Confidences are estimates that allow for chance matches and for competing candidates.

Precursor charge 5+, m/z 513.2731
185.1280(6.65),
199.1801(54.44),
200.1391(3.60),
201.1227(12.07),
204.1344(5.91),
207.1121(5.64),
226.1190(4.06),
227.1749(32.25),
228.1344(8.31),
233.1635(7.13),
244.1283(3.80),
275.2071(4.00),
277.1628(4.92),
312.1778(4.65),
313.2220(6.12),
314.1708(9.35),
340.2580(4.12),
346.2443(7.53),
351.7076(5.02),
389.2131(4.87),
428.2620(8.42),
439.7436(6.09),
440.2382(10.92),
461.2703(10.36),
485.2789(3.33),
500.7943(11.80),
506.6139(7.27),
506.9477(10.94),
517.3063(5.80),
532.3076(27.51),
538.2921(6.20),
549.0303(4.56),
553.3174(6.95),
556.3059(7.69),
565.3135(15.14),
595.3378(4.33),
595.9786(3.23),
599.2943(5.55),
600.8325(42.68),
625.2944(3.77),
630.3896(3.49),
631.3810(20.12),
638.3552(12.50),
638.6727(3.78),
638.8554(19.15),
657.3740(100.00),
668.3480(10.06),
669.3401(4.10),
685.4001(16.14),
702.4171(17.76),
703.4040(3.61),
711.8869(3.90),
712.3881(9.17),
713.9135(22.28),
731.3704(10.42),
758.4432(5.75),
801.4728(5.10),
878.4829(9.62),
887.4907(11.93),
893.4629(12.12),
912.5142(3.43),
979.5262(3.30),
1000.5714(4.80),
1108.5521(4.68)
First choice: AVTVYDKPASFFKETPLDLQHR (confidence 90%)
Calculated mass: 2561.3278 Da
Bond coverage: 9 of 21
From protein: Chitobiosyldiphosphodolichol beta-mannosyltransferase (ALG1, Q9BT22)
Identified fragments: 277.1628 is y4^2 | 312.1778 is y2 | 389.2131 is b7^2 | 439.7436 is y7^2 | 440.2382 is y3 | 553.3174 is y4 | 595.9786 is y15^3 | 638.6727 is y16^3 | 668.3480 is y5 | 731.3704 is y18^3 | 878.4829 is y7 | 893.4629 is y15^2 | 979.5262 is y8
Likely interfering peptide: ILLAELEQLKGQGK (3+), giving 204.1344 is y2 | 227.1749 is b2 | 340.2580 is b3 | 517.3063 is y5 | 630.3896 is y6 | 887.4907 is y8 | 1000.5714 is y9

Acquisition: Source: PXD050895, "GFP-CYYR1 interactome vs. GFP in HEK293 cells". The sample derives from Homo sapiens. Experimental condition: strain: HEK293; material: cell lysate; extract: GFP-Trap affinity pull-down. Enzyme used for proteolysis: trypsin. Fragmentation was carried out by HCD, with Q Exactive HF-X as the instrument.